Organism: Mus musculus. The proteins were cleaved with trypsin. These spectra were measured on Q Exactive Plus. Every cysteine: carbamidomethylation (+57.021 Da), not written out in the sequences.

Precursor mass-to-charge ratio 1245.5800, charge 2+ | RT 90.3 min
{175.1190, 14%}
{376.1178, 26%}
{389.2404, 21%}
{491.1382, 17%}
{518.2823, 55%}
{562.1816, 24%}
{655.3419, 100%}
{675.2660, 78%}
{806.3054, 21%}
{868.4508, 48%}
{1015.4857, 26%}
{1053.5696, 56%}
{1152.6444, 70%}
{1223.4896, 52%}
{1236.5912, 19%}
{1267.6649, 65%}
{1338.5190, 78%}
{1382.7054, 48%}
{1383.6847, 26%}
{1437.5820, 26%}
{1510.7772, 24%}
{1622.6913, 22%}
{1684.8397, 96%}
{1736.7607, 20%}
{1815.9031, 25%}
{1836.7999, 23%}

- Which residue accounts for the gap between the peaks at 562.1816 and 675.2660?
  A gap of 113.0844 fits leucine or isoleucine (L/I), residue mass 113.0841.

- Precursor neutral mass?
  The expression (m/z − 1.00728) × 2 evaluates to 2489.145 Da.

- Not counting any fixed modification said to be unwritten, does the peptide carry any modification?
  Modifications to report: none.

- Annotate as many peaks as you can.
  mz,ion
376.1178,int(DME)
389.2404,y3
518.2823,y4
562.1816,b5
655.3419,y5
675.2660,b6
806.3054,b7
868.4508,y7
1053.5696,y9
1152.6444,y10
1223.4896,b11
1236.5912,parent-H2O++
1267.6649,y11
1338.5190,b12
1382.7054,y12
1437.5820,b13
1510.7772,y13
1622.6913,b15
1684.8397,y15
1736.7607,b16
1815.9031,y16

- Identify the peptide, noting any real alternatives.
  ADMEDLMSSKDDVGKNVHELEK
Match probability: 0.99
Other candidates: none

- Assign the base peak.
  mz=655.3419; ion=y5; description=the last 5 residues (HELEK), charge 1+

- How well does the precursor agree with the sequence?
  Calculated m/z 1245.5780 implies an error of +1.6 ppm.

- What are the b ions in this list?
  b5, b6, b7, b11, b12, b13, b15 and b16.